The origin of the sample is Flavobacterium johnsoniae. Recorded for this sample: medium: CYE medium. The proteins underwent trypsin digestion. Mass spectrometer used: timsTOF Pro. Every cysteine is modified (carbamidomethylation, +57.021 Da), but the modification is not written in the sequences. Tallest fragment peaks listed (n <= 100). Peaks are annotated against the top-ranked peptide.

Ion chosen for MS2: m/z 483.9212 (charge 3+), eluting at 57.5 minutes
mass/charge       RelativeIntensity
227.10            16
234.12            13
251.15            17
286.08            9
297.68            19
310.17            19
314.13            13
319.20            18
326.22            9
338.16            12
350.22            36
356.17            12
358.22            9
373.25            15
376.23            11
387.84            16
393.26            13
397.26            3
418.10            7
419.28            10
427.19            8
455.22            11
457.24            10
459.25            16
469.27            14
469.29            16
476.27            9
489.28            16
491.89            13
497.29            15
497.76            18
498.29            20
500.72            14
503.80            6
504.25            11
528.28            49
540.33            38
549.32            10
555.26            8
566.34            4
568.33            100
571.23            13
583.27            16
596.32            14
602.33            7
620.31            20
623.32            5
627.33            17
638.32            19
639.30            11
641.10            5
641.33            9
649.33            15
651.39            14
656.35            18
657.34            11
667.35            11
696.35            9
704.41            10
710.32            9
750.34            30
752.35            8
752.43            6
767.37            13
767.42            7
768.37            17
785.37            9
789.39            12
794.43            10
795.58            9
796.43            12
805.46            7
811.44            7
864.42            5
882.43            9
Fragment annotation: 310.17 y2 +YK, 457.24 y3 +F, 528.28 y4 +A, 656.35 y5 +Q, 785.37 y6 +E, 882.43 y7 +P, 350.22 b3 +VLH, 497.29 b4 +F, 568.33 b5 +A, 794.43 b7 +PE, 767.37 y6-H2O, 768.37 y6-NH3, 864.42 y7-H2O, 469.29 a4, 356.17 int(HFA)
Best candidate: VLHFAPEQAFYK 99%
PTMs: none | Elemental formula: C71H100N16O17 | Matched intensity: 31% | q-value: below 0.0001 | Observed mass: 1448.742 Da